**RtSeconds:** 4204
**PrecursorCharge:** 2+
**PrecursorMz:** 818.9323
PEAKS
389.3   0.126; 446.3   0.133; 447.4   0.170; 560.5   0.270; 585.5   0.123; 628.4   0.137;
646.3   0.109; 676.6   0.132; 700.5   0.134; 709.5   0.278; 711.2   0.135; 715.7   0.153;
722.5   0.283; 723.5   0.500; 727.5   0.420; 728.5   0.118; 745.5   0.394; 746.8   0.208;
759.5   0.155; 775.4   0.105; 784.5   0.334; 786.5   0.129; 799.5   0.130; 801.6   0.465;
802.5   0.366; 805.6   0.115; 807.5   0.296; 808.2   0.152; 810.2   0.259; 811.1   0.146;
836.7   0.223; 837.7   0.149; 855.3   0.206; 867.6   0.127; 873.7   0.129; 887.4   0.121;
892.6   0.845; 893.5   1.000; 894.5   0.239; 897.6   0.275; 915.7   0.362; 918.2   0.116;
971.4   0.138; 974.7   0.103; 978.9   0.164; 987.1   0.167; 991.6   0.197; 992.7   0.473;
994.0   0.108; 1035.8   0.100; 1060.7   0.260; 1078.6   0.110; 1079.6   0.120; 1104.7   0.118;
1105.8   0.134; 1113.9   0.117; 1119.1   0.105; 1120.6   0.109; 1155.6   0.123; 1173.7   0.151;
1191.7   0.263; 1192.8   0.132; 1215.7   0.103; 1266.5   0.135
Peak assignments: y9 = 892.6; b8-H2O = 727.5; b8 = 745.5; b10 = 915.7; b9-H2O = 784.5; y7 = 722.5; b10-H2O = 897.6; b12 = 1191.7; b11-H2O = 1060.7; precursor-H2O++ = 810.2; y10 = 991.6; b12-H2O = 1173.7; b7-H2O = 628.4; y5 = 446.3; b12 isotope = 1192.8; y4 = 389.3; b8-H2O isotope = 728.5; y11 = 1104.7; b11 = 1078.6; b7 = 646.3; y10-NH3 = 974.7
Proposed peptide: GTSASELVGLYLGNGAK
Estimated probability: 0.99
PTMs: none
Precursor error: +2.0 ppm
Share of listed intensity explained: 37%
Bonds covered: 7 of 16
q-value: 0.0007
Stretches of unproven order: G1-E6, G9-L10, N14-K17

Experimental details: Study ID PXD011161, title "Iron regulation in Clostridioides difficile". Organism(s): Clostridioides difficile 050-P50-2011. Digest: trypsin. Tandem mass spectra were obtained on LTQ Orbitrap Elite by means of CID fragmentation. Fragment m/z values are accurate only to about 0.5.